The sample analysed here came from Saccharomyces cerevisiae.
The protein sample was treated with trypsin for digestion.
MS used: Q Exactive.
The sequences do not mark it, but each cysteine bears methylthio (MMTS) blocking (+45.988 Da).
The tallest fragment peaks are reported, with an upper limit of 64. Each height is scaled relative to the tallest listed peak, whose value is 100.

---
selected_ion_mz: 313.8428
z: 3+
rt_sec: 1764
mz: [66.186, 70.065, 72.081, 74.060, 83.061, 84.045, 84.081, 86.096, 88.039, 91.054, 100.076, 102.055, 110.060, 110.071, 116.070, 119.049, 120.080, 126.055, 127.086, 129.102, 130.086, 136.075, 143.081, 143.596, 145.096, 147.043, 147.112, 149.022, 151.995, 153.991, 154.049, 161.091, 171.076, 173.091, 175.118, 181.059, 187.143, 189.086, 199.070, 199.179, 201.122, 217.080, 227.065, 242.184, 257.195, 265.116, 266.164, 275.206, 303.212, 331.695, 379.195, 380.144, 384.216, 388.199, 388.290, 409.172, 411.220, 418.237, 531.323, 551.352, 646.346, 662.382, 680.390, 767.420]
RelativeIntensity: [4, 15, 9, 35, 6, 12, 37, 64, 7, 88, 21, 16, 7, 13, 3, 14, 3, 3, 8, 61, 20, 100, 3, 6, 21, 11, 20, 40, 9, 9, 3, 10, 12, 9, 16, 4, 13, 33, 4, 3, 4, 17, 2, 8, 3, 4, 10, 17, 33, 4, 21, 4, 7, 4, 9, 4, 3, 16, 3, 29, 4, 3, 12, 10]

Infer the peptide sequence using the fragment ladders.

The precursor at m/z 313.8428, charge 3+, has a neutral mass of 938.507 Da.

Reading from the C-terminal end, the y series starts at water plus a proton (19.018):
y1 147.112: +128.094 = K
y2 275.206: +128.094 = K
y3 388.290: +113.084 = L/I
y4 551.352: +163.062 = Y
y5 680.390: +129.038 = E
y6 767.420: +87.030 = S
Beyond the last y ion, up to the whole peptide (MH+): 172.09 = a gap (could be A + T, in either order)

Together the steps give [172.09 Da]SEYLKK, with each open stretch written as its mass. Mass does not tell L from I, so L stands for either.

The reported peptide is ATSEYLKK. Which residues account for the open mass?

AT weighs 172.085, for the gap of 172.09.
Calculated mass 938.507 Da; observed 938.507 Da.

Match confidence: 99%
Matched peaks:
- 74.060: y1 2+
- 84.045: E-H2O immonium
- 84.081: K-NH3 immonium
- 86.096: L/I immonium
- 102.055: E immonium
- 129.102: y1-H2O
- 130.086: y1-NH3
- 136.075: Y immonium
- 145.096: a2
- 147.112: y1
- 173.091: b2
- 257.195: y2-H2O
- 275.206: y2
- 331.695: y5-H2O 2+
- 380.144: int. SEY
- 384.216: y6 2+
- 388.199: b7-H2O 2+
- 388.290: y3
- 551.352: y4
- 662.382: y5-H2O
- 680.390: y5
- 767.420: y6